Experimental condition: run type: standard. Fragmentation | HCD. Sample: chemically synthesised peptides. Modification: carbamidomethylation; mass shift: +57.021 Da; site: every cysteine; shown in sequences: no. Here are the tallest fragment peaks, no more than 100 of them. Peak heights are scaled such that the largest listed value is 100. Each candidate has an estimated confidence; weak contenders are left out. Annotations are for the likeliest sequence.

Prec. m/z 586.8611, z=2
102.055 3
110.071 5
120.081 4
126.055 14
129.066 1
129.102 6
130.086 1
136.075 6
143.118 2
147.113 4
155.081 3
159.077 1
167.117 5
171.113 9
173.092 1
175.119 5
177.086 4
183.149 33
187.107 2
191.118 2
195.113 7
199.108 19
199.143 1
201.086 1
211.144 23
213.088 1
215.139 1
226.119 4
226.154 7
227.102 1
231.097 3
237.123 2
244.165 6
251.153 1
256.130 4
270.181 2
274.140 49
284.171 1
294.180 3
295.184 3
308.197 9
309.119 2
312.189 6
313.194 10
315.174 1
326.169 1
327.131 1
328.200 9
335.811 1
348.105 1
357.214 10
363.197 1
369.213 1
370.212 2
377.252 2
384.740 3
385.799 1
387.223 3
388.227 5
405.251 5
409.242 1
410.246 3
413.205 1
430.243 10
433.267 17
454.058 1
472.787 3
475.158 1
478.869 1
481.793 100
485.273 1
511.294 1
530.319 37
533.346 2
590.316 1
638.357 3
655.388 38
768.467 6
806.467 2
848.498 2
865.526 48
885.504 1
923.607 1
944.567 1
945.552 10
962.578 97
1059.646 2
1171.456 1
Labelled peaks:
ion	m/z
internal AS	159.077
internal PP-28	167.117
y1	175.119
a2	183.149
internal PP	195.113
b2	211.144
internal PK	226.154
internal PAS	256.130
b3	308.197
y3-18	315.174
y6^2+	328.200
a4	377.252
y7^2+	384.740
b4	405.251
y4	430.243
y8^2+	433.267
y9-18^2+	472.787
y9^2+	481.793
y10^2+	530.319
internal PPLPK	533.346
y6-17	638.357
y6	655.388
y7	768.467
y8-17	848.498
y8	865.526
y9-18	944.567
y9-17	945.552
y9	962.578
Sequences that fit:
* IPPPLPKPASR: almost certain, 99%
Monoisotopic mass: 1171.7077 Da | Error: -0.1 ppm | Share of listed intensity explained: 68% | Backbone bonds with an ion: 7 of 10 | Order taken from the database: P6-K7, P8-S10